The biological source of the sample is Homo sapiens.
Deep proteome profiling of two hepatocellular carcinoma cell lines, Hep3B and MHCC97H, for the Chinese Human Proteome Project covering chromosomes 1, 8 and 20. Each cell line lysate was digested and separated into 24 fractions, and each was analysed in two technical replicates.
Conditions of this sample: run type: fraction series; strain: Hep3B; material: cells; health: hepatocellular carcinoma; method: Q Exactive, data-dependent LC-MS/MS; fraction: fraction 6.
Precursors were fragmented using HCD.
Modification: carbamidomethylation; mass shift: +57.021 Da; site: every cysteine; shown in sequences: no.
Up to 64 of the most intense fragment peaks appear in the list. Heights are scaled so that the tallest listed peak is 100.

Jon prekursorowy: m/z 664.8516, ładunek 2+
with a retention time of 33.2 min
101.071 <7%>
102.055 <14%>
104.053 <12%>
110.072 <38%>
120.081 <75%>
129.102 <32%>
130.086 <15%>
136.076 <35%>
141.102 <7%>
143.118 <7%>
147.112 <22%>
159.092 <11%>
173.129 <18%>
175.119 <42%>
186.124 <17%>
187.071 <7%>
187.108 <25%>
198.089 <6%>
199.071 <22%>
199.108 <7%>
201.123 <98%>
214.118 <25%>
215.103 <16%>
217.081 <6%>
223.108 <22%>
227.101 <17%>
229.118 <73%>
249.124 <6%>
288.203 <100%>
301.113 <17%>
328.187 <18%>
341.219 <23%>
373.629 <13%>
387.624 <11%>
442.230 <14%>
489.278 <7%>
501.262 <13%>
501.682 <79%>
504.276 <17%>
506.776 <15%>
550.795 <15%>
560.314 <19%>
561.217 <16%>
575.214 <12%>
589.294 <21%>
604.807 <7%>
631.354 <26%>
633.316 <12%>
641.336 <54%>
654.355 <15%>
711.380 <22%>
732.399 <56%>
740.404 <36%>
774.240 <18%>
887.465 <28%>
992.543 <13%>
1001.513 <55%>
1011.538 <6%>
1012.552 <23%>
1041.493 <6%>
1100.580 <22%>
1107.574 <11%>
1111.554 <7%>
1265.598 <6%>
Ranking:
1. DIVNFVHTN[Deamidated]LR - 99%
PTMs: deamidation on N9; Monoisotopic mass: 1327.6884 Da; Error: +0.1 ppm; Matched intensity: 52%; Bond coverage: 8 of 10; Precursor neutral mass: 1327.689 Da; Order not fixed by the main ion series: D1-I2, T8-N9
Annotation: {"110.072": "immonium H", "120.081": "immonium F", "175.119": "y1", "186.124": "internal VN-28", "199.071": "internal TN[Deamidated]-18", "201.123": "a2", "214.118": "internal VN", "217.081": "internal TN[Deamidated]", "229.118": "b2", "288.203": "y2", "328.187": "b3", "442.230": "b4", "501.262": "y8^2", "504.276": "y4", "550.795": "y9^2", "589.294": "b5", "641.336": "y5", "740.404": "y6", "887.465": "y7", "1001.513": "y8", "1041.493": "b9", "1100.580": "y9"}